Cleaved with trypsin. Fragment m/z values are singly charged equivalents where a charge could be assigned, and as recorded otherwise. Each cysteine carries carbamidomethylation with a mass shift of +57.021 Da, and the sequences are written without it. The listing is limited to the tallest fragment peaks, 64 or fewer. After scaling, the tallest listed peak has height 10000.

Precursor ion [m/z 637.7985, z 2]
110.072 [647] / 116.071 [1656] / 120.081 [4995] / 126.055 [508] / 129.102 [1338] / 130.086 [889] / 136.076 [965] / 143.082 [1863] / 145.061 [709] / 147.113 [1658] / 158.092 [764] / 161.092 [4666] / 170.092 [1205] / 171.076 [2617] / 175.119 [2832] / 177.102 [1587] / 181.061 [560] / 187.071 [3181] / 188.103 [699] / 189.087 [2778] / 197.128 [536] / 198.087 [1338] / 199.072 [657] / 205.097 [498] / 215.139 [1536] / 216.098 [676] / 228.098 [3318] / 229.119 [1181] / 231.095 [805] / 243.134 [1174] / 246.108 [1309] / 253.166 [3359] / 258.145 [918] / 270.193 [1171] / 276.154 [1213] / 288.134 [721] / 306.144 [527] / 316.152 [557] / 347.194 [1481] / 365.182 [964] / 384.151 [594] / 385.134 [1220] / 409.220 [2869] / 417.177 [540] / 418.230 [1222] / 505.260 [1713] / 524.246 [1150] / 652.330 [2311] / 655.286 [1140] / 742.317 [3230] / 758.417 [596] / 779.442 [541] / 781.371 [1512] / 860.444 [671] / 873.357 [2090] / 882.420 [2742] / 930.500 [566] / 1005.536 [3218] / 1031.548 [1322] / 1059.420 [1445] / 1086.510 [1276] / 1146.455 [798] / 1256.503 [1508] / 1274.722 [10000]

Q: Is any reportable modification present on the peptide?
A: The answer is no.

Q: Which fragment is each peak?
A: 147.11 -> y1 +K; 276.15 -> y2 +E; 347.19 -> y3 +A; 418.23 -> y4 +A; 505.26 -> y5 +S; 652.33 -> y6 +F; 781.37 -> y7 +E; 882.42 -> y8 +T; 1086.51 -> y10 +GF; 189.09 -> b2 +TS; 246.11 -> b3 +G; 129.10 -> y1-H2O; 130.09 -> y1-NH3; 258.15 -> y2-H2O; 171.08 -> b2-H2O; 228.10 -> b3-H2O; 161.09 -> a2; 288.13 -> int(GFT-H2O); 306.14 -> int(GFT); 120.08 -> F immonium

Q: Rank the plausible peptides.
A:
  TSGFTEFSAAEK | very high, 99%